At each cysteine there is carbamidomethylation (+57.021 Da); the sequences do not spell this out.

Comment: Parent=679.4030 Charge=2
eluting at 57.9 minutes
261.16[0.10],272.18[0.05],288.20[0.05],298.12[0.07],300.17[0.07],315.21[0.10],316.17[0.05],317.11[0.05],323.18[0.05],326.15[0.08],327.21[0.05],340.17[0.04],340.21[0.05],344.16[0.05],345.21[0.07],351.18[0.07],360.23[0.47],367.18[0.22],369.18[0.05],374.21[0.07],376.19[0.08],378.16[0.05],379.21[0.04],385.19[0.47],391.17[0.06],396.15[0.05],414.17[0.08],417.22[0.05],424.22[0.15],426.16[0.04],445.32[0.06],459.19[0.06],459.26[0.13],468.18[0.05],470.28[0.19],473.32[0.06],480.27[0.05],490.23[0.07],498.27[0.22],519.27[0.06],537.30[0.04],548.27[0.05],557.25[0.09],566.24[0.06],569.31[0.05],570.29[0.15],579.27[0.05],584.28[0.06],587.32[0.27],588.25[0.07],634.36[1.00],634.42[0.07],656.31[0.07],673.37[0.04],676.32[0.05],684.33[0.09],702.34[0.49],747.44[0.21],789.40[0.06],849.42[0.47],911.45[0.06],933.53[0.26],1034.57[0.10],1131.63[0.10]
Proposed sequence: LLPTWIPLYGGK
Est. probability: 99%
Modifications: none
Formula: C68H104N14O15
Mass error: +8.0 ppm
Share of listed intensity explained: 38%
Bonds covered: 8 of 11
Organism: Hordeum vulgare
Residues whose order the peaks leave open: G10-K12
Peak identities: 634.36 [y6] | 385.19 [int. PTW] | 933.53 [y8] | 498.27 [int. LPTW] | 367.18 [int. PTW-H2O] | 747.44 [y7] | 424.22 [y4] | 1034.57 [y9] | 1131.63 [y10] | 261.16 [y3] | 374.21 [int. PLY] | 537.30 [y5]

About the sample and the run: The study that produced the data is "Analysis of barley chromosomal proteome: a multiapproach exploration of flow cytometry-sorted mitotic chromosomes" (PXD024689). Species sampled: Hordeum vulgare. Recorded for this sample: strain: Morex. Proteins were proteolysed with trypsin. Instrument for these spectra: maXis.